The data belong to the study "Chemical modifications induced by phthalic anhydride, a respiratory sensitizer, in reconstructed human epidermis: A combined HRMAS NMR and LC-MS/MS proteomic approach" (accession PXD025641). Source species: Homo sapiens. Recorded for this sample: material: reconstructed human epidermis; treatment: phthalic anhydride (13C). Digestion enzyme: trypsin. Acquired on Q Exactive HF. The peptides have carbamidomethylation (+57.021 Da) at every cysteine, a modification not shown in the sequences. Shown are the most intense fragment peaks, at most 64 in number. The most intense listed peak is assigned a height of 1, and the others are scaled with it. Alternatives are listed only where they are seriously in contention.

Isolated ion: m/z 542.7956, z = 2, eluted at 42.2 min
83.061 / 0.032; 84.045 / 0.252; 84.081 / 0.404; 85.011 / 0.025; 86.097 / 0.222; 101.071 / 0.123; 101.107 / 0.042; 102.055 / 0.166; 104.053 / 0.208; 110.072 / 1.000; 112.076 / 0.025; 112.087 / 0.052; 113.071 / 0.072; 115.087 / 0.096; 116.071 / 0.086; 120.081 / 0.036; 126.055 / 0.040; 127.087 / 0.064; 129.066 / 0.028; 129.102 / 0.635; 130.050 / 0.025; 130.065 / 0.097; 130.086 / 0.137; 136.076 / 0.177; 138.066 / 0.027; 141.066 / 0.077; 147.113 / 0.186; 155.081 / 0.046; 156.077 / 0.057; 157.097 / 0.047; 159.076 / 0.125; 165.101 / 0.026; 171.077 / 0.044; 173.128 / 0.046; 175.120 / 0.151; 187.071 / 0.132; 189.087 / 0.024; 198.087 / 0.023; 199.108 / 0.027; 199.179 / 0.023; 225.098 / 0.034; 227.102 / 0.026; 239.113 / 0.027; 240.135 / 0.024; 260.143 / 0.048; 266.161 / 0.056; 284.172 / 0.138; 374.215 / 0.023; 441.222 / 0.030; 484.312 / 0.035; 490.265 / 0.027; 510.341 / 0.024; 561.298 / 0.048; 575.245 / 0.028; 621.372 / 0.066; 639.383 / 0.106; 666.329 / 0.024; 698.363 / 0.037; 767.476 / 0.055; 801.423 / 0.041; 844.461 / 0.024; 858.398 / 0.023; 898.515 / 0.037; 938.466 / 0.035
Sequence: GEMKELLHK
Certainty: 99%
Not ruled out: none in contention
Formula: C47H81N13O14S; Calculated monoisotopic mass: 1083.5747 Da; Mass error: +1.8 ppm; Taxon: Homo sapiens
Peaks accounted for:
147.113	y1
284.172	y2
510.341	y4
639.383	y5
767.476	y6
898.515	y7
187.071	b2
575.245	b5
801.423	b7
938.466	b8
129.102	y1-H2O
130.086	y1-NH3
266.161	y2-H2O
621.372	y5-H2O
159.076	a2
260.143	int MK
484.312	int KELL
84.045	E-H2O immonium
84.081	K-NH3 immonium
86.097	L/I immonium
101.107	K immonium
102.055	E immonium
104.053	M immonium
110.072	H immonium